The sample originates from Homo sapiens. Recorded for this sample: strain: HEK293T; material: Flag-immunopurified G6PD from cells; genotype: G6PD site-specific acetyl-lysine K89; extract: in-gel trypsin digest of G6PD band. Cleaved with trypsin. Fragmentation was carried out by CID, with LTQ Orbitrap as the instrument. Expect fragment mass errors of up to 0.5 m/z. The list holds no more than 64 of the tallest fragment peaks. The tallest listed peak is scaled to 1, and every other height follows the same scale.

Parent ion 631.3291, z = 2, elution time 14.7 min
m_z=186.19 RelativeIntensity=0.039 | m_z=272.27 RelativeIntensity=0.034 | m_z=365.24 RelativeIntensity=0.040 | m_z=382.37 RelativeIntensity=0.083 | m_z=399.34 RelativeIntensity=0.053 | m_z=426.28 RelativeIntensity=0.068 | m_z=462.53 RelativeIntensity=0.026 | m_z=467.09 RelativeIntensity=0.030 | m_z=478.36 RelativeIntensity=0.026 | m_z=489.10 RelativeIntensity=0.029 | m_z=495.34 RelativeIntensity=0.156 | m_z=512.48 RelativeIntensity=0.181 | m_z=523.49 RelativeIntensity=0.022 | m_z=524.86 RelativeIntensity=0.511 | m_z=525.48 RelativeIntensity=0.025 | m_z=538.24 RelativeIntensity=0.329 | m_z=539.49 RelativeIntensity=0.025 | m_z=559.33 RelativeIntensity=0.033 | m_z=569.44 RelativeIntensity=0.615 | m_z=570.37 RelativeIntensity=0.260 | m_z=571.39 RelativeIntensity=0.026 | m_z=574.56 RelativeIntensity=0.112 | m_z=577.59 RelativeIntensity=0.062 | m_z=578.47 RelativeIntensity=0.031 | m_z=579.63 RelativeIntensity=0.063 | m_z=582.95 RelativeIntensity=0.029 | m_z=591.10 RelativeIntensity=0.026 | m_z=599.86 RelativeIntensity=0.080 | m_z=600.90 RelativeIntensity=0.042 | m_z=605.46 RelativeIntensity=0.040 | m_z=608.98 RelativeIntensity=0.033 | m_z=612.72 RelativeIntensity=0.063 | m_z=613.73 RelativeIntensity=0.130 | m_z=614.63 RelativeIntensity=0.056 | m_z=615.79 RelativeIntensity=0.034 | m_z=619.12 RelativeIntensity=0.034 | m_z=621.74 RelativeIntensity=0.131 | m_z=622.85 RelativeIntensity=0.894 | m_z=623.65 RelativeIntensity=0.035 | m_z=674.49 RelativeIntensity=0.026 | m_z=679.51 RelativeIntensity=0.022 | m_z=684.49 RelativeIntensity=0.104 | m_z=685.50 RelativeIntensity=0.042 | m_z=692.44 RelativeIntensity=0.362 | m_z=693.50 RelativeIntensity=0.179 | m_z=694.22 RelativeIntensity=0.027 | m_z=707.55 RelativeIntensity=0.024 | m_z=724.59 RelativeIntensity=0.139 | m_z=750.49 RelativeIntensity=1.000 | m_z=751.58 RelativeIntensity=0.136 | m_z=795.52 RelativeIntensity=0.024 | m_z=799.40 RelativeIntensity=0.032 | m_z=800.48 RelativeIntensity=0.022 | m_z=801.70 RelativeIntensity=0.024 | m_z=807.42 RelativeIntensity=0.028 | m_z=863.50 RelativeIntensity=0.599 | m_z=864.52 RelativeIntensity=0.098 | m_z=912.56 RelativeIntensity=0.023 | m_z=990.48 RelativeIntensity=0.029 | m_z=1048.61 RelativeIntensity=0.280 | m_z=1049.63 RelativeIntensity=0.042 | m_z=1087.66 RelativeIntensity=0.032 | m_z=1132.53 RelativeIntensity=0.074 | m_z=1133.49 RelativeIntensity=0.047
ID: NVK(+57.02)LPDAYER
Estimated probability: 90%
Lower-ranked matches: n/a
Mods: carbamidomethylation on K3; Cleavages seen: 7 of 9; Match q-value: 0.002; Protein's organism: Homo sapiens; Stretches of unproven order: P5-D6, Y8-E9
What each peak is: 186.19 is a2 | 382.37 is b3-NH3 | 399.34 is b3 | 495.34 is b4-NH3 | 512.48 is b4 | 524.86 is y8++ | 538.24 is y4 | 574.56 is y9++ | 707.55 is b6-NH3 | 724.59 is b6 | 750.49 is y6 | 751.58 is y6 isotope | 795.52 is b7 | 863.50 is y7 | 864.52 is y7 isotope | 1048.61 is y8 | 1049.63 is y8 isotope | 1087.66 is b9